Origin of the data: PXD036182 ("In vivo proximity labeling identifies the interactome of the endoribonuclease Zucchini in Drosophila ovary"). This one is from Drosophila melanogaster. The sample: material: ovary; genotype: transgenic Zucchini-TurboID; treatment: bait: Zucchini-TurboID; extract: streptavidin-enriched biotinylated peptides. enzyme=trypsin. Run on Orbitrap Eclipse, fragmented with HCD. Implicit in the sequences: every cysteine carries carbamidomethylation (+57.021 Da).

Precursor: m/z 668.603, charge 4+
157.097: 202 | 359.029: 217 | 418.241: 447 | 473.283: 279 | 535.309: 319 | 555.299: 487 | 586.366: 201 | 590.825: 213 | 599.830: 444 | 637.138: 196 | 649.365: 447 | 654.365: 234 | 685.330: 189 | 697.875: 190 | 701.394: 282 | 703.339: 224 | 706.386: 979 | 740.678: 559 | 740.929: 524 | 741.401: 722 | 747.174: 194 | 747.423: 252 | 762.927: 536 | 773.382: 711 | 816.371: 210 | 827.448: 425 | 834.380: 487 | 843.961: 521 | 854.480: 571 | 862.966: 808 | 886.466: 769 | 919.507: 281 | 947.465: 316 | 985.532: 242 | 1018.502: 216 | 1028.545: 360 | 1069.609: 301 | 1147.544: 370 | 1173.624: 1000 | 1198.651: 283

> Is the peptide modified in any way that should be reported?
No, none.

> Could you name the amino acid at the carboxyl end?
It is arginine (R).

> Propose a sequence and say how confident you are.
SPGQFVSMLAELNVESKLSVHGVSR
Probability correct: 90%
Also possible: PSGQFVSMLAELNVESKLSVHGVSR, probability 5%

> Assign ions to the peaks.
157.097 = a2 | 418.241 = y4 | 535.309 = y10^2 | 555.299 = y5 | 590.825 = y11-18^2 | 599.830 = y11^2 | 649.365 = y12^2 | 654.365 = y6 | 685.330 = b7-18 | 697.875 = y13-17^2 | 703.339 = b7 | 706.386 = y13^2 | 741.401 = y7 | 762.927 = y14^2 | 816.371 = b8-18 | 827.448 = y15^2 | 834.380 = b8 | 854.480 = y8 | 862.966 = y16^2 | 919.507 = y17^2 | 947.465 = b9 | 1018.502 = b10 | 1028.545 = y19^2 | 1069.609 = y10 | 1147.544 = b11 | 1198.651 = y11

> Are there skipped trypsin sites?
1 (after K17).

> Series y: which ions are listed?
y4, y5, y6, y7, y8, y10, y11, y12, y13, y14, y15, y16, y17 and y19.

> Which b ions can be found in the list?
b7, b8, b9, b10 and b11.